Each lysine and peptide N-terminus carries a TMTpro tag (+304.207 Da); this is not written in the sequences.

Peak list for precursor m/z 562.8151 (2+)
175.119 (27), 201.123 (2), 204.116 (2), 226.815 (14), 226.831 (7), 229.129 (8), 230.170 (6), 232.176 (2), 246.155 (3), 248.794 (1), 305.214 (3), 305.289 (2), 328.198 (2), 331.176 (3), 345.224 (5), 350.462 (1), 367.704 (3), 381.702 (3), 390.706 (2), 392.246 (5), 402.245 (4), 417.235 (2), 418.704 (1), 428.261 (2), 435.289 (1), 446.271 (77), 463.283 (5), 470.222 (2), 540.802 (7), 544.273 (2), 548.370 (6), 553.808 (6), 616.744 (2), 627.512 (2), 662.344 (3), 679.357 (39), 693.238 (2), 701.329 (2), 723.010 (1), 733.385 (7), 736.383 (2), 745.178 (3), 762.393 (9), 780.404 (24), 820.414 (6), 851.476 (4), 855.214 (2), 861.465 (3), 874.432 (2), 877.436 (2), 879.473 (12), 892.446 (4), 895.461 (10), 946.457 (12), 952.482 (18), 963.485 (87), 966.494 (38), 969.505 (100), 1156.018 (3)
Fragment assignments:
y1	175.12
y2	246.16
y3	345.22
y4	446.27
y6	662.34
y7	733.39
b1	392.25
b2	463.28
b4	679.36
b5	780.40
b6	879.47
y2-NH3	229.13
y3-NH3	328.20
y4-H2O	428.26
y5-NH3	544.27
b5-H2O	762.39
b6-H2O	861.47
a2	435.29
a6	851.48
prec-H2O(2+)	553.81
tag ion	305.21
Rank 1: SATDTVAR (99%)
Modified residues: only the fixed ones; Formula: C40[13C]7H82N12[15N]2O17; Monoisotopic mass: 1123.6158 Da; Error: -0.1 ppm; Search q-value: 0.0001; Protein's organism: Bdellovibrio bacteriovorus; Observed mass: 1123.616 Da

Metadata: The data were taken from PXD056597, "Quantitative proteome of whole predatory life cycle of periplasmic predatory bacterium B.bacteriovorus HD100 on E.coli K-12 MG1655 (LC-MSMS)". The sample is from Bdellovibrio bacteriovorus HD100. Recorded for this sample: strain: HD100 and K-12 MG1655; material: cell pellet; genotype: wild type; medium: Ca/HEPES buffer. The protease used was trypsin. For these measurements the instrument was Orbitrap Fusion Lumos.